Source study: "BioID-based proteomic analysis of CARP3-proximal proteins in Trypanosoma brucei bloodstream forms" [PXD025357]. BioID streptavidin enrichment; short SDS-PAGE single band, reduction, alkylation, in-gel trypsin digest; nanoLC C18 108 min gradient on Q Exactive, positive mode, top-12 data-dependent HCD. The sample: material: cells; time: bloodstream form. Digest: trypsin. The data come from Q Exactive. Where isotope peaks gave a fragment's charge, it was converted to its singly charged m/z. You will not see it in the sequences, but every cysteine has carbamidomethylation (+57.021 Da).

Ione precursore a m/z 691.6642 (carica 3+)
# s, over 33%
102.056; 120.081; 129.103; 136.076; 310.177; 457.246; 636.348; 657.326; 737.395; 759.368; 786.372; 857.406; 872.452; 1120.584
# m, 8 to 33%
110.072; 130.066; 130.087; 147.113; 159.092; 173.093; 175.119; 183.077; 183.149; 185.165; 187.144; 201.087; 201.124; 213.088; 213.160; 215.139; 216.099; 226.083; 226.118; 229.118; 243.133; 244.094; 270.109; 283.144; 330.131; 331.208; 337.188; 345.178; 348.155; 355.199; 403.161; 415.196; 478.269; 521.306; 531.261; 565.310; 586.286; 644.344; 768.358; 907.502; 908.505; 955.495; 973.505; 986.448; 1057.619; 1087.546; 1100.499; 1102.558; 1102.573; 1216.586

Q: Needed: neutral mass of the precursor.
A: 2071.971 Da. Working: subtract the proton mass 1.00728 from the m/z, then multiply by 3.

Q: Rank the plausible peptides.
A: KTDWLDLTNEAEAEFYK (high, 99%)

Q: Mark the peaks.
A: 102.06: imm(E), 120.08: imm(F), 129.10: y1-H2O, 130.09: y1-NH3, 136.08: imm(Y), 147.11: y1, 159.09: imm(W), 173.09: b3++, 183.08: EA-H2O internal, 187.14: LT-CO internal, 201.09: EA internal, 201.12: LD-CO internal, 215.14: LT internal, 216.10: TN internal, 226.08: NE-H2O internal, 229.12: LD internal, 244.09: NE internal, 310.18: y2, 330.13: EAE internal, 345.18: b3, 348.16: AEF internal, 403.16: TDW internal, 415.20: DWL internal, 457.25: y3, 531.26: b4, 586.29: y4, 644.34: b5, 657.33: y5, 759.37: b6, 768.36: y6-H2O, 786.37: y6, 857.41: y7, 872.45: b7, 955.50: b8-H2O, 973.51: b8, 986.45: y8, 1087.55: b9, 1100.50: y9, 1216.59: b10

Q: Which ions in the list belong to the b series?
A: b3, b4, b5, b6, b7, b8, b9 and b10.

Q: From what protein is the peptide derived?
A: Trypanothione synthetase, putative (30M24.395, Q586P2), residues 227 to 243.